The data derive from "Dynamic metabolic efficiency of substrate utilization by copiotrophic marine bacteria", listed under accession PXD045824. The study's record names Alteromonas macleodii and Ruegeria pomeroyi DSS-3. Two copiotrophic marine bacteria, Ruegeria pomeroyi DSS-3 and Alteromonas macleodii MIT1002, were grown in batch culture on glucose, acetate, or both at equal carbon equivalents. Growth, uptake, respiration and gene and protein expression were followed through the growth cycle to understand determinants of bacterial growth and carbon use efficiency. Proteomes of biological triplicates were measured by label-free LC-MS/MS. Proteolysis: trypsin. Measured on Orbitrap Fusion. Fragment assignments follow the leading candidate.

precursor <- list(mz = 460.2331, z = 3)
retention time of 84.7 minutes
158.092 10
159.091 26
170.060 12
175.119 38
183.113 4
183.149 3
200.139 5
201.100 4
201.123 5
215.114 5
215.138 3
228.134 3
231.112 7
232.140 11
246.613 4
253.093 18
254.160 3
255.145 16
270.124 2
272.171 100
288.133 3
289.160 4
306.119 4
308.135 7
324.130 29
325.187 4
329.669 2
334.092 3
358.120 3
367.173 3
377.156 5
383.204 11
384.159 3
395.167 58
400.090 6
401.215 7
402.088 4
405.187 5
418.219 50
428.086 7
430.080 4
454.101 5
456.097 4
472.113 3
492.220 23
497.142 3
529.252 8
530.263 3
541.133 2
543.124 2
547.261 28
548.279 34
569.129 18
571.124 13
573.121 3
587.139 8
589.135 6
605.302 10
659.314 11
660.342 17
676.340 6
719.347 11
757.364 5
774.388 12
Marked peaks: b4 395.167 | y3 418.219 | y1 175.119 | b3 324.130 | y4 547.261 | imm. W 159.091 | b5 492.220 | b2 253.093 | y5 660.342 | y6 774.388 | b7 719.347 | y2 232.140 | b6 605.302 | y1-NH3 158.092 | y4-H2O 529.252 | y2-NH3 215.114 | b4-H2O 377.156 | y6-NH3 757.364 | int IN-CO 200.139 | int PIN 325.187 | b3-H2O 306.119 | b5 2+ 246.613 | y3-NH3 2+ 201.100 | int IN 228.134 | a4 367.173
Candidate peptides:
  DHAAPINLEWGR (99%)
Mass error: -1.1 ppm | Cleavages seen: 10 of 11 | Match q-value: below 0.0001 | Protein match: Glutamine synthetase family protein (SPO1300, Q5LTW2) | Position in protein: 319-330 | Neutral mass: 1377.677 Da | Order taken from the database: D1-H2